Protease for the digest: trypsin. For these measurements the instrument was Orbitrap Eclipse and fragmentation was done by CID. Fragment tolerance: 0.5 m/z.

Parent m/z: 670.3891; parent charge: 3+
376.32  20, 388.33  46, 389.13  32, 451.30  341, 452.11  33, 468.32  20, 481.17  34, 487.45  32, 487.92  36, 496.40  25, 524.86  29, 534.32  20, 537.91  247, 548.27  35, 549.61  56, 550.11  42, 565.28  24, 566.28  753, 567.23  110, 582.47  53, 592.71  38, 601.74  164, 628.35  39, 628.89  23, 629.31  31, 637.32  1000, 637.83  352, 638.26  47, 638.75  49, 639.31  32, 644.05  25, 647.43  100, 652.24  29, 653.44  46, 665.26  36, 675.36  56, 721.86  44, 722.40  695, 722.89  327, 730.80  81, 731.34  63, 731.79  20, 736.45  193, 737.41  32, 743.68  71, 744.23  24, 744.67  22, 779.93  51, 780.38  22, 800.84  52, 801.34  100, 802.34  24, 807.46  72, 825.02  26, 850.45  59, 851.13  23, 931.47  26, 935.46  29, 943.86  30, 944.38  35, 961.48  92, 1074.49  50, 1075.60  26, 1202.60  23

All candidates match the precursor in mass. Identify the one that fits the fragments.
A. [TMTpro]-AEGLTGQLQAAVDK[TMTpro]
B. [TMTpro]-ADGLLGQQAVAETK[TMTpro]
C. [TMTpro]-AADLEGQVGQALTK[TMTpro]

A.

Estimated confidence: confident
Assigned peaks: 376.32 is b1+, 451.30 is y1+, 452.11 is y1+ 13C, 524.86 is y7++, 534.32 is a3+, 537.91 is b8++, 548.27 is y2-H2O+, 566.28 is y2+, 567.23 is y2+ 13C, 601.74 is b9++, 637.32 is b10++, 647.43 is y3-H2O+ or a4+, 675.36 is b4+, 722.40 is b12++, 736.45 is y4+, 737.41 is y4+ 13C, 779.93 is b13++, 807.46 is y5+, 935.46 is y6+, 961.48 is b7+, 1074.49 is b8+, 1075.60 is b8+ 13C, 1202.60 is b9+